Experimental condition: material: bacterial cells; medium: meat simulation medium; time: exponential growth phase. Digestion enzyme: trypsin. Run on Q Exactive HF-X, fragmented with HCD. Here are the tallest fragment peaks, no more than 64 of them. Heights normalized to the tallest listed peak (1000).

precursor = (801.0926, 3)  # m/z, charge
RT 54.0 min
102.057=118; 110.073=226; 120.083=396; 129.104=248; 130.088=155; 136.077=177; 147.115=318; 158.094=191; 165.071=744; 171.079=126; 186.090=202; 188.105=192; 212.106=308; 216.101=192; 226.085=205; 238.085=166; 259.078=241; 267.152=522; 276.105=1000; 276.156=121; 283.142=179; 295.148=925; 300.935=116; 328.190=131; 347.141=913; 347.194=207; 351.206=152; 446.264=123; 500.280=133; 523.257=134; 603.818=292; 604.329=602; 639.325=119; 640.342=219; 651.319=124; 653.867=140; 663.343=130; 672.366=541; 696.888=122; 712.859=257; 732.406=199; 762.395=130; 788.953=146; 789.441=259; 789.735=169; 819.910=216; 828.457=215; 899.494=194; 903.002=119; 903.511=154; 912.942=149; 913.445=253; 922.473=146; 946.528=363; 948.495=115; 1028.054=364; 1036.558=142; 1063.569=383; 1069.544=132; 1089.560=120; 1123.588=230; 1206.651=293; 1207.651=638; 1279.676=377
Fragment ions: y1 +K 147.115; y2 +E 276.156; y3 +A 347.194; y4 +V 446.264; y6 +PE 672.366; y8 +GV 828.457; y9 +A 899.494; y10 +H 1036.558; y11 +S 1123.588; y13 +GV 1279.676; y13++ 640.342; y14++ +I 696.888; y15++ +A 732.406; y16++ +L 788.953; y18++ +DI 903.002; y19++ +S 946.528; y20++ +Y 1028.054; y21++ +A 1063.569; b2 +M(ox)Q 276.105; b3 +A 347.141; y1-H2O 129.104; y1-NH3 130.088; b2-CH4SO 212.106; b2-NH3 259.078; b3-CH4SO 283.142; imm(E) 102.057; imm(H) 110.073; imm(Y) 136.077; y18++ isotope 903.511
Candidate: M(ox)QAYSDILAIGVSHAGVPEVAEK 90%
PTMs: oxidation on M1 | Chemical formula: C105H169N27O35S | Intensity explained: 48% | Bond coverage: 17 of 22 | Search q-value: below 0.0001 | Precursor neutral mass: 2400.256 Da